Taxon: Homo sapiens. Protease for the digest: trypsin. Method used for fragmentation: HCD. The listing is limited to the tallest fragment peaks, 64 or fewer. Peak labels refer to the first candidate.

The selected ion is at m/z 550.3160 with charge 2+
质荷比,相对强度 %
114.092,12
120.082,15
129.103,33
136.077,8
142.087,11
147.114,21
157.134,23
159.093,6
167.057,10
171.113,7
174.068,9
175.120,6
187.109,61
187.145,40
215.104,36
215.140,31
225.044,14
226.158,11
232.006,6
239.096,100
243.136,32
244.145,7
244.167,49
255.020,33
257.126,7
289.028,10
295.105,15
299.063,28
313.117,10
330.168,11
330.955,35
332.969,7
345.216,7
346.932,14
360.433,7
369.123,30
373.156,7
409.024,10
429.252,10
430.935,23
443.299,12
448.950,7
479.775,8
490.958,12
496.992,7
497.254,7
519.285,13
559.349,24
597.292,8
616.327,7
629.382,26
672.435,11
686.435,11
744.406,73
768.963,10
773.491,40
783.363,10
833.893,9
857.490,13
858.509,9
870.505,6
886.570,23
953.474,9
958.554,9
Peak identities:
a1 114.092
y1-H2O 129.103
b1 142.087
y1 147.114
imm(W) 159.093
a2 215.140
y2-H2O 226.158
b2 243.136
y2 244.167
TLD internal 330.168
DWA internal 373.156
y7^2+ 429.252
y4 443.299
y8^2+ 479.775
y5 629.382
y6 744.406
y7 857.490
Best hit: (+42.01)-VTLDWAKPK
How sure: 99%
Modifications: acetylation on the N-terminus
Elemental formula: C52H82N12O14
Precursor mass error: +9.2 ppm
Matched intensity: 31%
Protein match: Nucleolin (NCL, P19338)
Residues: 640-648
Observed mass: 1098.617 Da
Order not shown by the fragments: A6-K7